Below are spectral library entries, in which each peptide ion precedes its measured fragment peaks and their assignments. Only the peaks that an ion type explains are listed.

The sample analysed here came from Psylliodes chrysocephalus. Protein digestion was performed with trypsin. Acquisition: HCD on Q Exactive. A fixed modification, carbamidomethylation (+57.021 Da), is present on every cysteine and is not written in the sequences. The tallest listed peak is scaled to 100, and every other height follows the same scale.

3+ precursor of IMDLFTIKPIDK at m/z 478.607
104.053; 22 "imm(M)"
120.081; 59 "imm(F)"
129.102; 54 "y(1)-18"
130.086; 23 "y(1)-17"
147.113; 46 "y(1)"
217.137; 100 "a(2)"
245.131; 11 "b(2)"
262.140; 33 "y(2)"
326.170; 11 "internal PID"
360.158; 45 "b(3)"
376.186; 13 "internal DLF"
407.755; 11 "y(7)^2"
454.270; 16 "y(4)-18"
472.278; 91 "y(4)"
481.290; 42 "y(8)^2"
537.831; 17 "y(9)^2"
538.336; 18 "y(9)^2+i"
595.348; 39 "y(10)^2"
600.372; 32 "y(5)"
660.866; 37 "y(11)^2"
713.455; 27 "y(6)"
814.505; 56 "y(7)"
961.574; 36 "y(8)"
Confidence in the match: high, 99%